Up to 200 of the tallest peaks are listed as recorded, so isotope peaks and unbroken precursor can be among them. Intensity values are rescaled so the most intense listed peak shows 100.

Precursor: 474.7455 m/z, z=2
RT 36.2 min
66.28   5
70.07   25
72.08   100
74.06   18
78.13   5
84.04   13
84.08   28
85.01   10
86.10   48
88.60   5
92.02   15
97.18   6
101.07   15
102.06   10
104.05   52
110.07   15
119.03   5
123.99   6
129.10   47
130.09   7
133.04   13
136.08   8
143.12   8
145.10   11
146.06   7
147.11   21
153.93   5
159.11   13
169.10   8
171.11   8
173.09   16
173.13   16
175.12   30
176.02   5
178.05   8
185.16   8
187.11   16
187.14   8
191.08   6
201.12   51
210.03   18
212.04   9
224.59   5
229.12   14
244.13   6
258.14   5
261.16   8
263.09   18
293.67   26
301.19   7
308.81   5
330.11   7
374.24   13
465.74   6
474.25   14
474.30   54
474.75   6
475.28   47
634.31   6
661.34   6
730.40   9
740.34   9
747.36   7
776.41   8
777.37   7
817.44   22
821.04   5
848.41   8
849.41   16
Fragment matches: 72.08 Imm-V, 84.04 Imm-E-H2O, 84.08 Imm-K-NH3, 86.10 Imm-L/I, 101.07 Imm-Q, 102.06 Imm-E, 104.05 Imm-M, 129.10 y(1)-H2O, 130.09 y(1)-NH3, 147.11 y(1), 159.11 a(2), 169.10 b(2)-H2O, 187.11 b(2), 244.13 y(2)-NH3, 261.16 y(2), 374.24 y(3), 465.74 precursor-H2O++, 474.75 precursor++, 849.41 y(7)
Best candidate: VSQEMINK
P(correct): 0.99
PTMs: none
Chemical formula: C39H69N11O14S
Calculated mass: 947.4746 Da
Error: +1.9 ppm
Explained intensity: 40%
Bonds covered: 5 of 7
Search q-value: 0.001
Precursor neutral mass: 947.476 Da

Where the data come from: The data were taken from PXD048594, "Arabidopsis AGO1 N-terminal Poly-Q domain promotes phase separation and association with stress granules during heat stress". Sampled organism(s): Arabidopsis thaliana. Sample conditions: material: seedlings, GFP immunoprecipitate. Protease: trypsin. Acquired on Q Exactive Plus.